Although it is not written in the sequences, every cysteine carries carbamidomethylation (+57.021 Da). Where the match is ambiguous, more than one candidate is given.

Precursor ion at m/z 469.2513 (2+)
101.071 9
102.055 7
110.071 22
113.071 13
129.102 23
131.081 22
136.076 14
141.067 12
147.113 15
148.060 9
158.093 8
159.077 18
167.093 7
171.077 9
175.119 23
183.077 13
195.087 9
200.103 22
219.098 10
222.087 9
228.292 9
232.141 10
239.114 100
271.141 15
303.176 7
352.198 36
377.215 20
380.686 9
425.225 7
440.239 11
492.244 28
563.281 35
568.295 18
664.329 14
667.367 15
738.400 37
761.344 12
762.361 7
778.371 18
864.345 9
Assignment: AQAVQHGAR - very high
PTMs: none | Chemical formula: C38H64N16O12 | Calculated monoisotopic mass: 936.4890 Da | Share of listed intensity explained: 35% | Protein: Perilipin (692833, Q2F665) | Observed mass: 936.488 Da | Specificity: one end was not made by the enzyme
Fragment annotation: 101.071 is immonium Q, 110.071 is immonium H, 158.093 is y_1-17, 175.119 is y_1, 183.077 is b_2-17, 200.103 is b_2, 271.141 is b_3, 303.176 is y_3, 352.198 is b_4-18, 425.225 is y_8-17^2, 440.239 is y_4, 568.295 is y_5, 667.367 is y_6, 738.400 is y_7

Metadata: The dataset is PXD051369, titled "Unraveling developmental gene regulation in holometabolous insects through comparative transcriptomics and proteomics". In terms of species, the sample is from Bombyx mori. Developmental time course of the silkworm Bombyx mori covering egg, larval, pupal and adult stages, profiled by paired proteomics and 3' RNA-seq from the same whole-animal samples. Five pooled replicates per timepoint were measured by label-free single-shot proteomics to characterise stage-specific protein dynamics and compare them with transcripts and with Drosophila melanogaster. Experimental condition: material: whole animal; time: egg, freshly laid (white); stage: egg. Enzyme: trypsin. Run on Orbitrap Exploris 480, fragmented with HCD.